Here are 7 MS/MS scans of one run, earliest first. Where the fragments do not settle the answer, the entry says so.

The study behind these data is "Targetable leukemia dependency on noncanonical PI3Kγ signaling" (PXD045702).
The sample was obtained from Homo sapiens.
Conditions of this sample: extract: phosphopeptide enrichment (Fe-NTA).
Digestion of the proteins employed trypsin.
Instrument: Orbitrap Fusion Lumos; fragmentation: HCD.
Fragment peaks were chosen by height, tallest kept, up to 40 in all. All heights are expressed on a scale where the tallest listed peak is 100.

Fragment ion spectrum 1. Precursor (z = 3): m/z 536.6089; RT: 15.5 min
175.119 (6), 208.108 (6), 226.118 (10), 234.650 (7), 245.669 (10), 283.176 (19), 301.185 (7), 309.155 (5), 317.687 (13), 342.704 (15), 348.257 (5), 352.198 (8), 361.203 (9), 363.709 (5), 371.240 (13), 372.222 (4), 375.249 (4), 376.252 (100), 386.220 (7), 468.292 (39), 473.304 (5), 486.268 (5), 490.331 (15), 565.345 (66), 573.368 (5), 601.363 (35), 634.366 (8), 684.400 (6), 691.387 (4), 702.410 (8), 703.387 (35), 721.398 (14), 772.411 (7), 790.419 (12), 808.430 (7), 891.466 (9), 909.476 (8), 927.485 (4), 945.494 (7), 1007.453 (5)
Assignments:
175.119 → y1 +R
371.240 → y3 +PV
468.292 → y4 +P
234.650 → y4++
565.345 → y5 +P
283.176 → y5++
1007.453 → y9
376.252 → b1 +[+304.2071]-A
473.304 → b2 +P
601.363 → b3 +Q
702.410 → b4 +T
634.366 → y6-H3PO4
317.687 → y6-H3PO4++
721.398 → y7-H3PO4
361.203 → y7-H3PO4++
808.430 → y8-H3PO4
909.476 → y9-H3PO4
684.400 → b4-H2O
772.411 → b5-NH3
945.494 → b7-H3PO4
348.257 → a1
573.368 → a3
226.118 → internal-PQ
Possible identities:
* [+304.2071]-APQTSSS[+79.9663]PPPVR	98%
Formula: C60[13C]7H112N17[15N]2O24P; From protein: Serine/arginine repetitive matrix protein 1 (SRRM1, Q8IYB3)

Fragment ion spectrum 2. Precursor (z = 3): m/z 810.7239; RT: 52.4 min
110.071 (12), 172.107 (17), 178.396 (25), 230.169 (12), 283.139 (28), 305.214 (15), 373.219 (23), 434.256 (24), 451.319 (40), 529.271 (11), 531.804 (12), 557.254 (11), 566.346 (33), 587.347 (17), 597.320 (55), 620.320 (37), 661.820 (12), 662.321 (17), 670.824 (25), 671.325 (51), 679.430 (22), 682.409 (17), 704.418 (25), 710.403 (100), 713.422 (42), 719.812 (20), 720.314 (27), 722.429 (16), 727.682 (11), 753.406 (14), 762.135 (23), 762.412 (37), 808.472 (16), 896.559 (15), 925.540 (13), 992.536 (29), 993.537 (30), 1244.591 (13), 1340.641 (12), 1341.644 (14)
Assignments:
373.219 → y3 +PTR
719.812 → y13++
434.256 → b1 +[+304.2071]-E
597.320 → b2 +Y
710.403 → b3 +I
992.536 → b6 +PGQ
529.271 → y5-H3PO4
1340.641 → y13-H3PO4
670.824 → y13-H3PO4++
682.409 → a3
283.139 → internal-PGQ
305.214 → tag ion
720.314 → y13++ isotope
993.537 → b6 isotope
1341.644 → y13-H3PO4 isotope
Possible identities:
* [+304.2071]-EYIPGQPPLSQSSDSS[+79.9663]PTR	40%
* [+304.2071]-EYIPGQPPLSQSS[+79.9663]DSSPTR	15%
* [+304.2071]-EYIPGQPPLSQSSDS[+79.9663]SPTR	15%
* [+304.2071]-EYIPGQPPLSQS[+79.9663]SDSSPTR	10%
Too few site-determining ions to place the modification firmly.
From protein: Bifunctional glutamate/proline--tRNA ligase (EPRS1, P07814)

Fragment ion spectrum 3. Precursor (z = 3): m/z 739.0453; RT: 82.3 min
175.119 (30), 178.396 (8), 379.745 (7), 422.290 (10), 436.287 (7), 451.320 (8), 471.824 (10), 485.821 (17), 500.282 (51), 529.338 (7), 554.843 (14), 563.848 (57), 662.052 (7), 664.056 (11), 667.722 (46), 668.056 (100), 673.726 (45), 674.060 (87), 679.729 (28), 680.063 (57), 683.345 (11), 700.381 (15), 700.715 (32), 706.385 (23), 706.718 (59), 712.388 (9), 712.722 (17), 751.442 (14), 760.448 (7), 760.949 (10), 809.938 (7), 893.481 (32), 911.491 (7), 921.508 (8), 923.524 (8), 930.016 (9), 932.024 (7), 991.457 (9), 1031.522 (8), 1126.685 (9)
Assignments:
175.119 → y1 +R
500.282 → y4 +PLD
991.457 → y8
379.745 → b4++
436.287 → b5++ +I
485.821 → b6++ +V
529.338 → b7++ +S
683.345 → y6-H3PO4
893.481 → y8-H3PO4
1126.685 → b8-H3PO4
563.848 → b8-H3PO4++
706.385 → p-H3PO4+++
Possible identities:
* [+304.2071]-RIPSIVSS[+79.9663]PLNS[+79.9663]PLDR	95%
Formula: C84[13C]7H158N24[15N]2O33P2; From protein: Nuclear pore complex protein Nup153 (NUP153, P49790)

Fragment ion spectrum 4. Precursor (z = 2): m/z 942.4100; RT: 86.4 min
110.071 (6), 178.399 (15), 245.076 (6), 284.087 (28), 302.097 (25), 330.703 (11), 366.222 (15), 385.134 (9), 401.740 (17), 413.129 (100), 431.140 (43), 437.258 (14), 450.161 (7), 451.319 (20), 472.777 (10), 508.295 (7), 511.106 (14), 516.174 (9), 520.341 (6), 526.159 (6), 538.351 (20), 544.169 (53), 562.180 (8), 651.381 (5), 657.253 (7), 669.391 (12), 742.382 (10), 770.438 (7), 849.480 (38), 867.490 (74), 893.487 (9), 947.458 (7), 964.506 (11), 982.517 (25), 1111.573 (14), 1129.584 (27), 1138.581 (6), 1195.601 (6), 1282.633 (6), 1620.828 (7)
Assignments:
451.319 → y1 +K[+304.2071]
538.351 → y2 +S
669.391 → y3 +M
770.438 → y4 +T
867.490 → y5 +P
982.517 → y6 +D
1129.584 → y7 +F
511.106 → b4
520.341 → y2-H2O
651.381 → y3-H2O
849.480 → y5-H2O
964.506 → y6-H2O
1111.573 → y7-H2O
284.087 → b3-H3PO4
413.129 → b4-H3PO4
544.169 → b5-H3PO4
657.253 → b6-H3PO4
245.076 → internal-DE
302.097 → internal-GDE
Possible identities:
* [+42.0106]-S[+79.9663]GDEMIFDPTMSK[+304.2071]	99%
Formula: C71[13C]7H124N15[15N]2O30PS2; From protein: Eukaryotic translation initiation factor 2 subunit 2 (EIF2S2, P20042)

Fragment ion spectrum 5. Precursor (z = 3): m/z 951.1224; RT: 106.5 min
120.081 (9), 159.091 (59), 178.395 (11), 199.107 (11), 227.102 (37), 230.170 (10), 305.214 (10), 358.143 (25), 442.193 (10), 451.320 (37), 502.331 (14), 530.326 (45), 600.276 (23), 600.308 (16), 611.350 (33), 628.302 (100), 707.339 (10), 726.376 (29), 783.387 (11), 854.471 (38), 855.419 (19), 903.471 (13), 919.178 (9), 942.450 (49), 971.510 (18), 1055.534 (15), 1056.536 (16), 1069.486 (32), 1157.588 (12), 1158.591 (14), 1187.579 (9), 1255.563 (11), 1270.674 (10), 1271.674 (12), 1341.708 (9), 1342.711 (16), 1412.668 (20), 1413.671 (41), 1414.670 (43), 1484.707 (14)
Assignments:
451.320 → y1 +K[+304.2071]
611.350 → y2 +C[+57.0215]
726.376 → y3 +D
855.419 → y4 +E
942.450 → y5 +S
1055.534 → y6 +L
1412.668 → y9 +PEM
628.302 → b3 +[+304.2071]-S[+79.9663]GV
1069.486 → b8
1255.563 → b9 +W
530.326 → b3-H3PO4
707.339 → b4-H2O
971.510 → b8-H3PO4
1157.588 → b9-H3PO4
1270.674 → b10-H3PO4
1341.708 → b11-H3PO4
600.308 → a3
199.107 → internal-PE-CO
227.102 → internal-PE
358.143 → internal-PEM
442.193 → internal-PGTEG
159.091 → imm W
305.214 → tag ion
1056.536 → y6 isotope
1158.591 → b9-H3PO4 isotope
1271.674 → b10-H3PO4 isotope
Possible identities:
* [+304.2071]-S[+79.9663]GVPGTEGWIAPEMLSEDC[+57.0215]K[+304.2071]	99%
Formula: C108[13C]14H194N25[15N]4O42PS2; From protein: Serine/threonine-protein kinase/endoribonuclease IRE1 (ERN1, O75460)

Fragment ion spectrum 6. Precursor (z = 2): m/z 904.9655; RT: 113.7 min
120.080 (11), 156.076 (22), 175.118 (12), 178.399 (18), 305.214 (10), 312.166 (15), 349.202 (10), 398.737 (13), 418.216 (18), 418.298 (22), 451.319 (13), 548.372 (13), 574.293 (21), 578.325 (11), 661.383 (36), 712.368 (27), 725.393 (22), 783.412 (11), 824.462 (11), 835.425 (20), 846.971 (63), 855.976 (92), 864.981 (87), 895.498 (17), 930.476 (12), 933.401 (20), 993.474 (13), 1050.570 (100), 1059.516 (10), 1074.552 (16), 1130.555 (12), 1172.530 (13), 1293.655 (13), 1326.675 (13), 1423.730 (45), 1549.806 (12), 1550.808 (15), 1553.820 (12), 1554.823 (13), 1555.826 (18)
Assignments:
175.118 → y1 +R
783.412 → y7
1050.570 → y10 +PGL
418.298 → b1 +[+304.2071]-L
1293.655 → y13-H3PO4
661.383 → b4-H3PO4
855.976 → p-H3PO4++
120.080 → imm F
305.214 → tag ion
Possible identities:
* [+304.2071]-LSSS[+79.9663]PGLFGAFSVR	80%
* [+304.2071]-LSS[+79.9663]SPGLFGAFSVR	10%
Too few site-determining ions to place the modification firmly.
From protein: Regulation of nuclear pre-mRNA domain-containing protein 2 (RPRD2, Q5VT52)

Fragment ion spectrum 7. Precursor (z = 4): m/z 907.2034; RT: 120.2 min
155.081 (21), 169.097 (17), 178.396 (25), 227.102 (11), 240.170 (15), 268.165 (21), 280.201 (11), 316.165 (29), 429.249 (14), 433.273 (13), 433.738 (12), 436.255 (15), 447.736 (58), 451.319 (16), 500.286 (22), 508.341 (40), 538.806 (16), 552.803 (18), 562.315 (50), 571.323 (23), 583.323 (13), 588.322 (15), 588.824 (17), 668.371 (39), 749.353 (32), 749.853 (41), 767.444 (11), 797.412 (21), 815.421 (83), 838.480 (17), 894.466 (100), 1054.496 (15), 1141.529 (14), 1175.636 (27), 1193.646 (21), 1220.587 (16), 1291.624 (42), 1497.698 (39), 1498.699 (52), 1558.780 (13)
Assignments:
451.319 → y1 +K[+304.2071]
508.341 → y2 +G
668.371 → y3 +C[+57.0215]
797.412 → y4 +E
894.466 → y5 +P
447.736 → y5++
1054.496 → y6 +C[+57.0215]
1141.529 → y7 +S
1497.698 → y11
749.353 → y11++
433.273 → b1 +[+304.2071]-Q
562.315 → b2 +E
1220.587 → b8
1291.624 → b9 +A
1558.780 → b12 +PGL
815.421 → b5-H3PO4
1193.646 → b9-H3PO4
155.081 → internal-PG
169.097 → internal-AP
227.102 → internal-EP
268.165 → internal-PGL
316.165 → internal-PAF
429.249 → internal-LPAF
436.255 → internal-PLAPG
500.286 → internal-PAFLA
571.323 → internal-PAFLAA
583.323 → internal-PGLPAF
749.853 → y11++ isotope
1498.699 → y11 isotope
Possible identities:
* [+304.2071]-QEPSS[+79.9663]PPLAPGLPAFLAAPGTTSC[+57.0215]PEC[+57.0215]GK[+304.2071]	75%
* [+304.2071]-QEPS[+79.9663]SPPLAPGLPAFLAAPGTTSC[+57.0215]PEC[+57.0215]GK[+304.2071]	25%
Too few site-determining ions to place the modification firmly.
From protein: Zinc finger protein 444 (ZNF444, Q8N0Y2)